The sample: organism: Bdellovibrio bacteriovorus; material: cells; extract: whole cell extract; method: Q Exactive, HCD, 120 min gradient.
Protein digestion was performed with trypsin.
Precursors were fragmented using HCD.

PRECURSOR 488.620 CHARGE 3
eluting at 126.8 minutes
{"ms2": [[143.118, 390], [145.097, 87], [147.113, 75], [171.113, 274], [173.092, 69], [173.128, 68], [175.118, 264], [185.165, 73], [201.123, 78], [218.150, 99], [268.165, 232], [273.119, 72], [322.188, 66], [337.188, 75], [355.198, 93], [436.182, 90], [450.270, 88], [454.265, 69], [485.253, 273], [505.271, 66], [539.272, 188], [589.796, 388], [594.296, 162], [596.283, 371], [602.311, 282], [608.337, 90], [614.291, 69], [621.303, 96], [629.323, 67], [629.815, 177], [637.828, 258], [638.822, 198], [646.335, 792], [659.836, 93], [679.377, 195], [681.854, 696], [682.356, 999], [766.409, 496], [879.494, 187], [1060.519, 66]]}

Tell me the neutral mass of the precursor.
Neutral mass: 1462.838 Da; formula: (m/z − 1.00728) × 3.

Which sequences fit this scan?
ATLVSILSANYIAK [99%]

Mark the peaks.
145.097,a2
147.113,y1
173.092,b2
201.123,y2-NH3
218.150,y2
268.165,b3-H2O
454.265,b5-H2O
608.337,y5
679.377,y6
766.409,y7
879.494,y8

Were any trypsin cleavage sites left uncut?
Missed sites: 0.

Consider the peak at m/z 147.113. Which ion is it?
The peak at m/z 147.113 is the ion y1, which here means the last residue (K), charge 1+.